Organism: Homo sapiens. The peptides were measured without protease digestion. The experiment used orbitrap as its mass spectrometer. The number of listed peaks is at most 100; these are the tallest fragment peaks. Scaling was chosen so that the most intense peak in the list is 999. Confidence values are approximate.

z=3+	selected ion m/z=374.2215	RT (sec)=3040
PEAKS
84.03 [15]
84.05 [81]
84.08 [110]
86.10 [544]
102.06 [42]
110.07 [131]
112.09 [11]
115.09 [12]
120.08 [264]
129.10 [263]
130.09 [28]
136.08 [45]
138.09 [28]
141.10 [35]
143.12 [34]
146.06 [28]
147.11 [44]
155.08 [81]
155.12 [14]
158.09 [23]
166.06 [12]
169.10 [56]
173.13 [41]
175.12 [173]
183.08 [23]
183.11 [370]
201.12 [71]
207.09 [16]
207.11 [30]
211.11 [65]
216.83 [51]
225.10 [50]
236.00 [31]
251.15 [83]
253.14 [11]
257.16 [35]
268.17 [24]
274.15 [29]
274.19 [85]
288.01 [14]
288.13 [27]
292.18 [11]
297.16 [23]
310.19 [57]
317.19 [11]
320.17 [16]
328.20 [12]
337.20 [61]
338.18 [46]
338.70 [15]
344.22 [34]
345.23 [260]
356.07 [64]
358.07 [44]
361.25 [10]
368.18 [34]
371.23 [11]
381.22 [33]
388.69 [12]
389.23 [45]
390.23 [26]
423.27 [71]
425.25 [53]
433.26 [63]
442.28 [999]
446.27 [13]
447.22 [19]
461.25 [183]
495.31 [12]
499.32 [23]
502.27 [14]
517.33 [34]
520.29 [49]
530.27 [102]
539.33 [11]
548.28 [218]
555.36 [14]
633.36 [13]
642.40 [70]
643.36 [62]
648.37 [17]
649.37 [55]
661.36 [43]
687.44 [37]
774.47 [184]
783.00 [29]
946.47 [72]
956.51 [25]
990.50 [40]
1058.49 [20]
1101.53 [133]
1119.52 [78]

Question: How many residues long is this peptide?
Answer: Its length is 10 residues.

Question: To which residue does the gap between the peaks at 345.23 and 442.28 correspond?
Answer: Observed difference: 97.05. Matching residue: proline (P). Residue mass: 97.05.

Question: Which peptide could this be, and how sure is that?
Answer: EVLHSLPAVR
ID confidence: near certain

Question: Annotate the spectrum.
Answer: 175.12 -> y1; 274.19 -> y2; 345.23 -> y3; 442.28 -> y4; 555.36 -> y5; 642.40 -> y6; 390.23 -> y7++; 158.09 -> y1-NH3; 257.16 -> y2-NH3; 328.20 -> y3-NH3; 425.25 -> y4-NH3; 381.22 -> y7-H2O++; 211.11 -> b2-H2O; 461.25 -> b4-H2O; 548.28 -> b5-H2O; 661.36 -> b6-H2O; 102.06 -> a1; 201.12 -> a2; 141.10 -> int. PA-CO; 169.10 -> int. PA; 207.09 -> int. HS-H2O; 225.10 -> int. HS; 251.15 -> int. LH; 268.17 -> int. PAV; 320.17 -> int. LHS-H2O; 338.18 -> int. LHS; 84.05 -> Imm-E-H2O; 86.10 -> Imm-L/I; 110.07 -> Imm-H; 112.09 -> Imm-R-NH3

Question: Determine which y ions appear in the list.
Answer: y1, y2, y3, y4, y5, y6 and y7.

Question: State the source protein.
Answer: 26S proteasome non-ATPase regulatory subunit 6 (PSMD6, Q15008), residues 248 to 257.

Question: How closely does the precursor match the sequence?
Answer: Compared with the calculated m/z (374.2206), the error amounts to +2.3 ppm.

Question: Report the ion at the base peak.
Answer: At m/z 442.28 the ion is y4, which denotes the last 4 residues (PAVR), charge 1+.